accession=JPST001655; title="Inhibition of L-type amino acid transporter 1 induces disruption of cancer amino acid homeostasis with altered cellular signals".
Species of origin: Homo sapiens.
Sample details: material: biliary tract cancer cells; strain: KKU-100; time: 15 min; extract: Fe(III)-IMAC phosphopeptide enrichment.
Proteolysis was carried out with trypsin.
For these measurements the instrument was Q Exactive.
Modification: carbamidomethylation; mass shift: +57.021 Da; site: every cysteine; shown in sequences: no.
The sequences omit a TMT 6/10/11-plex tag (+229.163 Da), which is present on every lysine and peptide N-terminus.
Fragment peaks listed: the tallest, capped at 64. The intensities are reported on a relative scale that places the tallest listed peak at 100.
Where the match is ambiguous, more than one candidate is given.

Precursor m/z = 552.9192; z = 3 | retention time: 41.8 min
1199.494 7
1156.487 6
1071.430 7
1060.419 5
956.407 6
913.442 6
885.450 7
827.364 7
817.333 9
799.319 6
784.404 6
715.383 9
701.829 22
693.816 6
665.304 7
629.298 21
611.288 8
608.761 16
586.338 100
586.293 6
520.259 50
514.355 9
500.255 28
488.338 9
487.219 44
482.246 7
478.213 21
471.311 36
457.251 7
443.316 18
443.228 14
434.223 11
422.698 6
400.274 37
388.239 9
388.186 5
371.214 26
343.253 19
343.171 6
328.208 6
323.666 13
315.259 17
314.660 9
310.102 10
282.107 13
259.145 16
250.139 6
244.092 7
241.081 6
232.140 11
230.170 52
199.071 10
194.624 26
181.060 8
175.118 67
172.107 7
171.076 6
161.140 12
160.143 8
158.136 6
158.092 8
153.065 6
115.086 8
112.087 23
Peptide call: LGADES(ph)EEEGRR, 99%
Modifications: phosphorylation on S6
Formula: C60[13C]4H107N19[15N]O29P
Calculated monoisotopic mass: 1655.7355 Da
Mass error: +0.2 ppm
Matched intensity: 69%
Bond coverage: 10 of 11
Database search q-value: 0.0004
Measured neutral mass: 1655.736 Da
Residues the ladder does not order: G10-R11
Peak identities: 175.118 = y1 | 388.239 = y3 | 194.624 = y3++ | 259.145 = y4++ | 323.666 = y5++ | 388.186 = y6++ | 343.253 = b1 | 400.274 = b2 | 471.311 = b3 | 586.338 = b4 | 715.383 = b5 | 158.092 = y1-NH3 | 371.214 = y3-NH3 | 500.255 = y4-NH3 | 250.139 = y4-H2O++ | 629.298 = y5-NH3 | 314.660 = y5-H2O++ | 422.698 = y7-H3PO4++ | 487.219 = y8-H3PO4++ | 608.761 = y11-H3PO4++ | 784.404 = b6-H3PO4 | 913.442 = b7-H3PO4 | 315.259 = a1 | 443.316 = a3 | 520.259 = precursor-H3PO4+++ | 244.092 = internal-GAD | 343.171 = internal-EGR | 112.087 = immonium R-NH3 | 230.170 = cleaved tag